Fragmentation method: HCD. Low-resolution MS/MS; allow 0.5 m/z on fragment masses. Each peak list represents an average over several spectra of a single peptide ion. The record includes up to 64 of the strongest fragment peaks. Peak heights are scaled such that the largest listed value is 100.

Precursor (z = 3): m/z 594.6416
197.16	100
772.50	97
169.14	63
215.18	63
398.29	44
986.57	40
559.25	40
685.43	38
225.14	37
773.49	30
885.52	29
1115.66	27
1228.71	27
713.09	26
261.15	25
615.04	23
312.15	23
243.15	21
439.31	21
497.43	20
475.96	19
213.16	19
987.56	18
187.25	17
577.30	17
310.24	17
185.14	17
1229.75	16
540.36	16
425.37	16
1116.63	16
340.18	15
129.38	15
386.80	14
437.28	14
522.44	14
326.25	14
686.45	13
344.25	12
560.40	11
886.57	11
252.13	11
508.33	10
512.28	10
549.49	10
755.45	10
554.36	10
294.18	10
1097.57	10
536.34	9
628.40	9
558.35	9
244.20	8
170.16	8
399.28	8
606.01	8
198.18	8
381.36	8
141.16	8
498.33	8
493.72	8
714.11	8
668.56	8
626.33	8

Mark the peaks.
261.15	y2 +NK
398.29	y3 +H
497.43	y4 +V
628.40	y5 +M
685.43	y6 +G
772.50	y7 +S
386.80	y7 2+
885.52	y8 +I
986.57	y9 +T
493.72	y9 2+
1115.66	y10 +E
558.35	y10 2+
1228.71	y11 +L
615.04	y11 2+
713.09	y13 2+ +PV
475.96	y13 3+
554.36	b5
381.36	y3-NH3
755.45	y7-NH3
606.01	y11-H2O 2+
225.14	b2-H2O
340.18	b3-H2O
437.28	b4-H2O
536.34	b5-H2O
540.36	b10-H2O 2+
215.18	a2
243.15	b2 or y2-H2O
549.49	b10 2+ or y10-H2O 2+
1097.57	b10 or y10-H2O
399.28	y3 M+1
498.33	y4 M+1
686.45	y6 M+1
773.49	y7 M+1
886.57	y8 M+1
987.56	y9 M+1
1116.63	y10 M+1
1229.75	y11 M+1

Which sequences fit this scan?
1. ELDPVLETISGMVHNK (confidence 0.99)

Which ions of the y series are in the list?
y2, y3, y4, y5, y6, y7, y8, y9, y10, y11 and y13.

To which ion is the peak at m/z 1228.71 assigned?
That peak, m/z 1228.71, is y11: the last 11 residues (LETISGMVHNK), charge 1+.

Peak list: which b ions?
b5.